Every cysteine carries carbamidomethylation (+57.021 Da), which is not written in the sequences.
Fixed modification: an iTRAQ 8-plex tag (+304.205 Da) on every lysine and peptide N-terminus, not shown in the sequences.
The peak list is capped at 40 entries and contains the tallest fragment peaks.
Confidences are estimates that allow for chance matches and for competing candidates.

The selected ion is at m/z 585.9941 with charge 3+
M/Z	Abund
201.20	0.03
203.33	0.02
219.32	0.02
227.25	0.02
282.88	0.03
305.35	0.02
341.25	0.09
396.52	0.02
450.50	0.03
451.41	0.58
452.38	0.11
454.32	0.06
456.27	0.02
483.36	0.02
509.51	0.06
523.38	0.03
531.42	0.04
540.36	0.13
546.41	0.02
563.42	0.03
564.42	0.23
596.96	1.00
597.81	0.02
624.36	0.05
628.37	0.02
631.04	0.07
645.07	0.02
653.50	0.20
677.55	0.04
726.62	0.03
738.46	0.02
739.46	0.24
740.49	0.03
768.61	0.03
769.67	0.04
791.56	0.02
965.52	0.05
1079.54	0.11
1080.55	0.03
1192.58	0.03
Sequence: M(+15.99)ATDPENIIK 99%
Modified residues: oxidation on M1 | Formula: C62[13C]14H130N18[15N]2O24S | Calculated mass: 1754.9698 Da | Precursor mass error: -5.3 ppm | Explained intensity: 75% | Backbone bonds with an ion: 7 of 9 | From protein: Synaptophysin (Syp, P07825) | Position in protein: 164-173 | Precursor neutral mass: 1754.960 Da
Annotation: 451.41 = y1 | 564.42 = y2 | 282.88 = y2++ | 677.55 = y3 | 791.56 = y4 | 509.51 = y6++ | 523.38 = b2 | 624.36 = b3 | 739.46 = b4 | 965.52 = b6 | 483.36 = b6++ | 1079.54 = b7 | 540.36 = b7++ | 1192.58 = b8 | 596.96 = b8++ | 546.41 = y2-H2O | 531.42 = b7-H2O++ | 740.49 = b4 M+1 | 1080.55 = b7 M+1

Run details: The material is from Rattus rattus. Experimental condition: material: INS-1E insulinoma cells; strain: INS-1E. Digest: trypsin. Data were collected with CID fragmentation on LTQ Orbitrap Velos. Fragments were measured at unit resolution, so match them within 0.5 m/z.